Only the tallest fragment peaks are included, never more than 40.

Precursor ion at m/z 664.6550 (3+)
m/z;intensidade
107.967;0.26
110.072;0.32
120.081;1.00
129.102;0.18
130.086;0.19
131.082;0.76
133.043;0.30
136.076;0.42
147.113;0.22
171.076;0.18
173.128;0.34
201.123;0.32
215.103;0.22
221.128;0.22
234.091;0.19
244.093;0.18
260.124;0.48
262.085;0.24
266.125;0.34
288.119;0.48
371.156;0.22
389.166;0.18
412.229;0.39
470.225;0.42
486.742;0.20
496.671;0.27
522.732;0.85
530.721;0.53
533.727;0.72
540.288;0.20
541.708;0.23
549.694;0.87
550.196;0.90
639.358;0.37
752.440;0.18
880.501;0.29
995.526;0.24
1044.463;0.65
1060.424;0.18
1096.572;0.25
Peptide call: [Carbamidomethyl]-TETVC[Carbamidomethyl]TFTDGALVQHQK
Confidence: medium, 70%
Not ruled out: none
Assigned peaks:
ion	m/z
immonium H	110.072
immonium F	120.081
y1-18	129.102
y1-17	130.086
a1	131.082
immonium C(cam)	133.043
y1	147.113
int. TV-28	173.128
int. TV	201.123
int. C[Carbamidomethyl]T-28	234.091
int. DGA	244.093
a2	260.124
int. C[Carbamidomethyl]T	262.085
int. QH	266.125
b2	288.119
b3-18	371.156
b3	389.166
y3	412.229
b4-18	470.225
y4	540.288
y5	639.358
y6	752.440
y8	880.501
y9	995.526
y10	1096.572

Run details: The sample analysed here came from Rattus norvegicus. Conditions of this sample: method: nanoLC-MS/MS, data-dependent acquisition, label-free. The proteins underwent trypsin digestion.